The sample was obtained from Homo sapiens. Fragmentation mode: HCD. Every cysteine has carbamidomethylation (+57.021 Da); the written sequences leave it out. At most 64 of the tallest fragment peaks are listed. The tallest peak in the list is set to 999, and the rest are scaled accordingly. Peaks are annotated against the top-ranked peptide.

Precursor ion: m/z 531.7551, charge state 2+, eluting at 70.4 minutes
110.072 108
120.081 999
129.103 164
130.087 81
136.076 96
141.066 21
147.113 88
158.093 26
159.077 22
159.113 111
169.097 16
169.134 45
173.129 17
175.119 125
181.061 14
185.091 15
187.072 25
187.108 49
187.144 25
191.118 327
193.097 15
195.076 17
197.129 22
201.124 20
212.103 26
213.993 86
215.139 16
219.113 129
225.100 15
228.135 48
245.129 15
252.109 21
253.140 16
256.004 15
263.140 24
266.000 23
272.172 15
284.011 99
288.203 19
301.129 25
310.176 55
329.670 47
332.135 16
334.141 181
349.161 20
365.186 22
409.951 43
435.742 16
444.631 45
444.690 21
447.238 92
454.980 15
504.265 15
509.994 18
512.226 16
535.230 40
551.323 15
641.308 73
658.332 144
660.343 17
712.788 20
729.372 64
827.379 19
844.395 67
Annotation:
mz,ion
147.113,y1
310.176,y2
447.238,y3
658.332,y5
329.670,y5^2
729.372,y6
365.186,y6^2
844.395,y7
219.113,b2
334.141,b3
129.103,y1-H2O
130.087,y1-NH3
641.308,y5-NH3
827.379,y7-NH3
191.118,a2
159.077,int(AD-CO)
169.097,int(AP)
187.072,int(AD)
212.103,int(PN)
252.109,int(NH)
301.129,int(HY)
349.161,int(PNH)
512.226,int(PNHY)
110.072,Imm-H
120.081,Imm-F
136.076,Imm-Y
Leading candidate: FADAPNHYK 0.99
Formula: C49H67N13O14
Error: +2.4 ppm
Intensity explained: 71%
Backbone bonds with an ion: 6 of 8
Source protein: TBC1 domain family member 22A (TBC1D22A, Q8WUA7)
Location: 508-516
Neutral mass: 1061.496 Da